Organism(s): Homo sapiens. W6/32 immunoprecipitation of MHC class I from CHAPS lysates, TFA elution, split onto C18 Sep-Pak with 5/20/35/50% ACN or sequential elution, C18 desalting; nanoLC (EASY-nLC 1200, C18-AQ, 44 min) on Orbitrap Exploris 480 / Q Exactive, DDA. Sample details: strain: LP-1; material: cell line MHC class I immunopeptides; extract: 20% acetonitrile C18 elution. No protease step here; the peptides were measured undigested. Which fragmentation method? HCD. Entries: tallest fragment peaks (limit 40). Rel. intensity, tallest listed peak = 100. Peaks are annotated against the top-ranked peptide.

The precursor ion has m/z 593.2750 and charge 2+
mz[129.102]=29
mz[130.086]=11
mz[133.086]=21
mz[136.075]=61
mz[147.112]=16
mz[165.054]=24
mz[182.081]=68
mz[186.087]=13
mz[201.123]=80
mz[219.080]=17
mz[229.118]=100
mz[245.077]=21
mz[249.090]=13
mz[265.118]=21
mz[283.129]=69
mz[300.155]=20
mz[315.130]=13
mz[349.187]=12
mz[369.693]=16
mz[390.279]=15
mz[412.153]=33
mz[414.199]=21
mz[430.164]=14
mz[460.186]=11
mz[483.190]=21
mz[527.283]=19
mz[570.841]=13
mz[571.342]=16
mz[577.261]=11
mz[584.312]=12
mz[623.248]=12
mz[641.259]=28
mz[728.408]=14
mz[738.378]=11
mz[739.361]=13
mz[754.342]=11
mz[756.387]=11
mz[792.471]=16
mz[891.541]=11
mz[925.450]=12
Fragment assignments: 182.081 [y1]; 283.129 [y2]; 430.164 [y3]; 229.118 [b2]; 300.155 [b3]; 414.199 [b4]; 527.283 [b5]; 756.387 [b8]; 265.118 [y2-H2O]; 412.153 [y3-H2O]; 483.190 [y4-H2O]; 641.259 [y6-H2O]; 754.342 [y7-H2O]; 738.378 [b8-H2O]; 739.361 [b8-NH3]; 201.123 [a2]; 186.087 [internal-AN]; 219.080 [internal-AM[+15.9949]]; 249.090 [internal-M[+15.9949]T]; 315.130 [internal-EAN]; 136.075 [imm Y]
Peptide candidates: {"VEANLGTAM[+15.9949]TY": "99%"}
Modifications: oxidation on M9
Chemical formula: C50H80N12O19S
Theoretical neutral mass: 1184.5383 Da
Matched intensity: 69%
Bonds covered: 7 of 10
From protein: RWD domain-containing protein 4 (RWDD4, Q6NW29)
Organism: Homo sapiens
Measured neutral mass: 1184.535 Da
Residues whose order the peaks leave open: V1-E2, G6-A8